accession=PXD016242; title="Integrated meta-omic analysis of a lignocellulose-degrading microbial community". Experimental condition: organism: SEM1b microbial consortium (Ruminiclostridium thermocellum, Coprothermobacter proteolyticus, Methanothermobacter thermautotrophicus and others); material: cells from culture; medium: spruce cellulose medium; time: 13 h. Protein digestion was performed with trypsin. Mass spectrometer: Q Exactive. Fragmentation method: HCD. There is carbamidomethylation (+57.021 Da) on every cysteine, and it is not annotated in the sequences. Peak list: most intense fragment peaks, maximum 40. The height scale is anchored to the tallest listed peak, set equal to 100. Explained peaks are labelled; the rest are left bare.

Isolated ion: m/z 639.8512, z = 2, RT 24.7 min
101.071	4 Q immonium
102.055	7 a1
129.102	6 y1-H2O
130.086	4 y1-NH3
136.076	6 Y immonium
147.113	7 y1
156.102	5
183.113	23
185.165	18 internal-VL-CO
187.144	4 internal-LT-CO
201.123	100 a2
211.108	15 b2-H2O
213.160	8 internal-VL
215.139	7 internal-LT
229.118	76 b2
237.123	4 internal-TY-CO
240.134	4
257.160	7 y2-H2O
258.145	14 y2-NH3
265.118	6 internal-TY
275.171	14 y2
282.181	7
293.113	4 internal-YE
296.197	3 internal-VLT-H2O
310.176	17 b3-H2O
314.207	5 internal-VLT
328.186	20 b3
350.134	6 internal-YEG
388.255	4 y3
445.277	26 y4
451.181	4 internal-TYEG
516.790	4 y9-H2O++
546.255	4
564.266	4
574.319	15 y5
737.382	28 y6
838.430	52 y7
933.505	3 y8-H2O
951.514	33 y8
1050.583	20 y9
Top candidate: EVVLTYEGLQK
ID confidence: almost certain, 99%
Modifications: none
Formula: C58H95N13O19
Theoretical neutral mass: 1277.6867 Da
Mass error: +0.9 ppm
Explained intensity: 92%
Bonds covered: 9 of 10
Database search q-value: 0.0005
From protein: Transcription elongation factor GreA (greA, A3DJG6)
Species: Acetivibrio thermocellus